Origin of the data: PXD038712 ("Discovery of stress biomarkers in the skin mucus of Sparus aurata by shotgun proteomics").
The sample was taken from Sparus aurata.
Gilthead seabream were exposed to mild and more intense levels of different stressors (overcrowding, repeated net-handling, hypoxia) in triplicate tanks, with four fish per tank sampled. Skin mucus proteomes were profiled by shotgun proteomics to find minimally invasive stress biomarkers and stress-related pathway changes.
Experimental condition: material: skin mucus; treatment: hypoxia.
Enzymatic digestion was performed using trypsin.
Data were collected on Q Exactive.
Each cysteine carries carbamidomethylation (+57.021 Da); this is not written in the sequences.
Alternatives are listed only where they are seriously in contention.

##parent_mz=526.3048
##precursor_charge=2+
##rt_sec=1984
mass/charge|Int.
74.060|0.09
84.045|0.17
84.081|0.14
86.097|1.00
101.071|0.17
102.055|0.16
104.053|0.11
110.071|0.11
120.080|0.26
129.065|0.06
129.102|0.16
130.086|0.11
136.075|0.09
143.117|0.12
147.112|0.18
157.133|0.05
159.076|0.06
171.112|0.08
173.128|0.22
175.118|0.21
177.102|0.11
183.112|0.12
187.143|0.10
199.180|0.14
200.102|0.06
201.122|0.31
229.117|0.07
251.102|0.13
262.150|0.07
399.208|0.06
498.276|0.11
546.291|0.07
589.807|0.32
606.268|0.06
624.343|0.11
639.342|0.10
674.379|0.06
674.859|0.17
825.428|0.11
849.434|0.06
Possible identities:
- ILNNVVSHR (firm, 98%)
PTMs: none
Chemical formula: C45H78N16O13
Calculated monoisotopic mass: 1050.5934 Da
Precursor error: +1.5 ppm
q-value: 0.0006
Precursor neutral mass: 1050.595 Da
Order not fixed by the main ion series: N3-V5, S7-H8
Interpreted peaks: 175.12 [y1], 399.21 [y3], 498.28 [y4], 825.43 [y7], 199.18 [a2], 86.10 [imm. L/I], 110.07 [imm. H]